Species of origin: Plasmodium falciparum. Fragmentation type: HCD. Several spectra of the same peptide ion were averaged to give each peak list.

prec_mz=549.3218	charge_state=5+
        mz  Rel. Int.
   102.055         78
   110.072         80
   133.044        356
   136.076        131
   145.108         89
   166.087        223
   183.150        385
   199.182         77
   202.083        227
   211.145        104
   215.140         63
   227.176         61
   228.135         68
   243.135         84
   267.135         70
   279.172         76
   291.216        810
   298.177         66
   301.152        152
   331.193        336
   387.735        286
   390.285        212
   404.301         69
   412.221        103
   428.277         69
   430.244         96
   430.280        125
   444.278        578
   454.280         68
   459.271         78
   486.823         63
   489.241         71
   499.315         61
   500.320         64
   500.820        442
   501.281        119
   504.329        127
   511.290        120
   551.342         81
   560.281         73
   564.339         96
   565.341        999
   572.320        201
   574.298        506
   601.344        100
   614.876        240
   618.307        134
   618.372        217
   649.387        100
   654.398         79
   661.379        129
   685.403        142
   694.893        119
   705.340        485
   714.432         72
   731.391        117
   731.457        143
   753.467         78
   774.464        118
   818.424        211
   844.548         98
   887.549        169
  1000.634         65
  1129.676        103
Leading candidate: (+144.10)-EK(+144.10)DILLEVC(+57.02)PISNVLLNNVK(+144.10) (99%)
Modified residues: an iTRAQ 4-plex tag on the N-terminus, an iTRAQ 4-plex tag on K2, carbamidomethylation on C9 and an iTRAQ 4-plex tag on K20
Chemical formula: C114[13C]9H212N29[15N]3O35S
Monoisotopic mass: 2741.5727 Da
Backbone bonds with an ion: 13 of 19
Protein's organism: Plasmodium falciparum
Ion assignments: 291.216 is y(1); 390.285 is y(2); 504.329 is y(3); 618.372 is y(4); 731.457 is y(5); 844.548 is y(6); 661.379 is b(3); 331.193 is b(3)^2; 774.464 is b(4); 387.735 is b(4)^2; 887.549 is b(5); 444.278 is b(5)^2; 1000.634 is b(6); 500.820 is b(6)^2; 1129.676 is b(7); 565.341 is b(7)^2; 614.876 is b(8)^2; 694.893 is b(9)^2; 601.344 is y(4)-NH3; 714.432 is y(5)-NH3; 564.339 is y(9)-NH3^2; 183.150 is int(PI-CO); 199.182 is int(IL-CO); 202.083 is int(SN); 211.145 is int(PI); 215.140 is int(LE-CO); 227.176 is int(IL); 228.135 is int(LN); 243.135 is int(LE); 298.177 is int(PIS); 301.152 is int(SNV); 412.221 is int(PISN); 511.290 is int(PISNV); 102.055 is imm(E); 133.044 is imm(C(cam)); 145.108 is tag ion